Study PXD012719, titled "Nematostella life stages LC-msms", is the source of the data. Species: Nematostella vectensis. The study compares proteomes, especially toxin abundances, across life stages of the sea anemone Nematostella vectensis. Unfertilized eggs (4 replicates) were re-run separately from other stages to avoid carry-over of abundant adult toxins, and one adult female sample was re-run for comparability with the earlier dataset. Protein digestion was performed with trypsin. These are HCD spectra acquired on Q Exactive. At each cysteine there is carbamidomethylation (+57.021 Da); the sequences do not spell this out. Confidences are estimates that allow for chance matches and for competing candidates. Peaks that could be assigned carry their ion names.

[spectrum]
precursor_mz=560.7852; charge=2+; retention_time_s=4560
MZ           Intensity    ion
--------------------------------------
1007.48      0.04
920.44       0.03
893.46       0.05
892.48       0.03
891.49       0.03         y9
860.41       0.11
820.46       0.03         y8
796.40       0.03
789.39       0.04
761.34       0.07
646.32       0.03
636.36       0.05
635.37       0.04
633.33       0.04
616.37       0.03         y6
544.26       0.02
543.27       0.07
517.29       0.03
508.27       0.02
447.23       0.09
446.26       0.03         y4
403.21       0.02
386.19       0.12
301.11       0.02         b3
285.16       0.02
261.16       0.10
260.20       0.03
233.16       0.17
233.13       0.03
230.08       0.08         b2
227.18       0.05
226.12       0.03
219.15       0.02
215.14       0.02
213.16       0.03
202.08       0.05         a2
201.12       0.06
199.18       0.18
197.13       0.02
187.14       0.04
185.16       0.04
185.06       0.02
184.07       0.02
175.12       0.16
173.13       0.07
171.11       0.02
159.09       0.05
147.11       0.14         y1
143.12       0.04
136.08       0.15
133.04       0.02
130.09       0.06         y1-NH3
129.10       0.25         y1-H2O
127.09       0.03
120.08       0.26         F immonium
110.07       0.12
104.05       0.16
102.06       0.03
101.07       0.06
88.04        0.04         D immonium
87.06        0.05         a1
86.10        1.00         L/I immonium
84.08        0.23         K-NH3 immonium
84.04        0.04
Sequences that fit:
  NDAGFVAALDK: firm, 98%
Modified residues: none
Calculated mass: 1119.5560 Da
Source protein: Cullin-1 (NEMVEDRAFT_v1g189228, A7SFF7)
Position in protein: 383-393
Order taken from the database: N1-D2, G4-F5, V6-A7, A8-D10